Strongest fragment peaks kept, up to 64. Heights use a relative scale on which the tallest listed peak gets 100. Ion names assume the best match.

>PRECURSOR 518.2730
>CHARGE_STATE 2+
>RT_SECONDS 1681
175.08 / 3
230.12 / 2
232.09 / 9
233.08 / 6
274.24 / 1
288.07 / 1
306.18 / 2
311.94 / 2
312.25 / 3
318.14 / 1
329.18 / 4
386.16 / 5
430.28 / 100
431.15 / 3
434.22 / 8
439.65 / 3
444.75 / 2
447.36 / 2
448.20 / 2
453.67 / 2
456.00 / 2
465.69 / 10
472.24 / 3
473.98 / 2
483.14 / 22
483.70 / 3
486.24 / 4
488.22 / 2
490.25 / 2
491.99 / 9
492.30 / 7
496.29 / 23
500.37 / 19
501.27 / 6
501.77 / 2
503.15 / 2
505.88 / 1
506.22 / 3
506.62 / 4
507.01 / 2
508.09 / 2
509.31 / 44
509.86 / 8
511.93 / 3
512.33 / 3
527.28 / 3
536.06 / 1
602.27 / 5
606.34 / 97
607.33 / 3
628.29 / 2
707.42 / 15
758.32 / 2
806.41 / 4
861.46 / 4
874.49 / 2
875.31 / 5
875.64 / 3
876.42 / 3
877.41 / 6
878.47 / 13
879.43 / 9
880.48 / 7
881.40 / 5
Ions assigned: 175.08 [y1 +R], 232.09 [y2 +G], 329.18 [y3 +P], 430.28 [y4 +T], 602.27 [y6 +GD], 434.22 [b1 +(+304.21)-E], 606.34 [b3 +GD], 707.42 [b4 +T], 861.46 [b6 +PG], 312.25 [y3-NH3], 527.28 [y5-H2O], 509.31 [parent-H2O 2+], 431.15 [y4 isotope], 607.33 [b3 isotope]
Suggested sequence: (+304.21)-EGDTPGR
Confidence: firm
PTMs: a TMTpro tag on the N-terminus
Calculated monoisotopic mass: 1034.5317 Da
Error: -0.3 ppm
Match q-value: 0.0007
Source protein: acylphosphatase (KY5_5758, A0A291QGY8)
Location: 66-72
Residues whose order the peaks leave open: G2-D3

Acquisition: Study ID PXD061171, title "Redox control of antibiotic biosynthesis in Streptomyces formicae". The sample is from Streptomyces formicae. Sample details: material: whole-cell biomass; medium: SFM agar; time: 5 days growth. Proteolysis was carried out with trypsin. The spectra come from Orbitrap Eclipse, and fragmentation was by CID. MS2 resolution: low (0.5 m/z tolerance).